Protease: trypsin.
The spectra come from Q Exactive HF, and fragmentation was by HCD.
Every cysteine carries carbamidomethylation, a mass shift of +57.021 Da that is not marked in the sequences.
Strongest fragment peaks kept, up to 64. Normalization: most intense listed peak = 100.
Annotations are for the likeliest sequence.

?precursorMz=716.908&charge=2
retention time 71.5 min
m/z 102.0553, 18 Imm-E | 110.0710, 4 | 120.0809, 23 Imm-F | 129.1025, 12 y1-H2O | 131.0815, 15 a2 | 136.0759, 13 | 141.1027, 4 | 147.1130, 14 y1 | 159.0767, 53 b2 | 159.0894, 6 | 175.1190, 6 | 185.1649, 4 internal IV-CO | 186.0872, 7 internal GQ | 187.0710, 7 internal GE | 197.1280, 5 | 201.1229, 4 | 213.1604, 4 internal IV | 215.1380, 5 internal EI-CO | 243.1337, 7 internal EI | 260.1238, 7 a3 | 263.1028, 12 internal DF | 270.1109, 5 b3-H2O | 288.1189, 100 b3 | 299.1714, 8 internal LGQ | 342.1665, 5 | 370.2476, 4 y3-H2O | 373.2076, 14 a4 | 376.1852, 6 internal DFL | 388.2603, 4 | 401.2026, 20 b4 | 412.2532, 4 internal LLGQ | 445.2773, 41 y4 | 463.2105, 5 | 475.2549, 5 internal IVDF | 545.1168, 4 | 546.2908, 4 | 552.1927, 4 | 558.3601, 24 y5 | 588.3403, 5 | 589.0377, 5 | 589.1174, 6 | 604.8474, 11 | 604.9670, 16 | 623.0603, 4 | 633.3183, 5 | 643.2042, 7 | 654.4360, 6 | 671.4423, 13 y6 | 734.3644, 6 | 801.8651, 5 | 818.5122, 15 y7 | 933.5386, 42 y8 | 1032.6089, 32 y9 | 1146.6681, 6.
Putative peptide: TGEIVDFLLGQIK
Confidence in the match: weak, 50%
Next best: TGEVIDFLLGQIK (very weak, 20%)
Measured neutral mass: 1431.801 Da